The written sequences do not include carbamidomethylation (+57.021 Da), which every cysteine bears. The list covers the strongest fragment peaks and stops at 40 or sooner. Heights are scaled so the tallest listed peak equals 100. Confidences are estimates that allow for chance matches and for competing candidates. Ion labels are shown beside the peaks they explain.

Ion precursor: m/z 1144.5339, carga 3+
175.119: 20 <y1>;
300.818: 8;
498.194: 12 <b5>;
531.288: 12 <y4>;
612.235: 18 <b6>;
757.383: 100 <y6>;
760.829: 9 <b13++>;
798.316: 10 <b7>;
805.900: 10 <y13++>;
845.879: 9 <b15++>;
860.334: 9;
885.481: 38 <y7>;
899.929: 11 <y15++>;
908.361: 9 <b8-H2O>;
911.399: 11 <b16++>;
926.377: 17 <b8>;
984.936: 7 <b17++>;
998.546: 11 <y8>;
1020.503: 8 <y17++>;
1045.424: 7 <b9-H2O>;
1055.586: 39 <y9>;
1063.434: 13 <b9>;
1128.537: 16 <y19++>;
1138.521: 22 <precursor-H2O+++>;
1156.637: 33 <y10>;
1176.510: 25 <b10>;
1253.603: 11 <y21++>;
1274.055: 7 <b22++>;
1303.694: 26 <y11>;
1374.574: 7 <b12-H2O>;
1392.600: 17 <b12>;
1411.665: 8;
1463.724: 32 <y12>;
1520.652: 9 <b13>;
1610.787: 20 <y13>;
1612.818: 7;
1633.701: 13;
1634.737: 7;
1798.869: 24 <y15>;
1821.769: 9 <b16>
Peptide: EGSSHNWQHITDQIGMFCFTGLKPEQVER
Certainty: confident
Other possibilities: none close
Error: -0.7 ppm; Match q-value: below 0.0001; Taxon: Rattus norvegicus; Neutral mass: 3430.580 Da; Residues whose order the peaks leave open: E1-H5, T11-D12, P24-E25, Q26-E28

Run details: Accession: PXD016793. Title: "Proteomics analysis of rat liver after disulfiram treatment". Species sampled: Rattus norvegicus. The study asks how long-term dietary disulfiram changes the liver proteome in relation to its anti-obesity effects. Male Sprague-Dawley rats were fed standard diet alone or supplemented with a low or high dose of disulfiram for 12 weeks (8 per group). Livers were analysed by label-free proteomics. Digested with trypsin. Data were collected with HCD fragmentation on Q Exactive.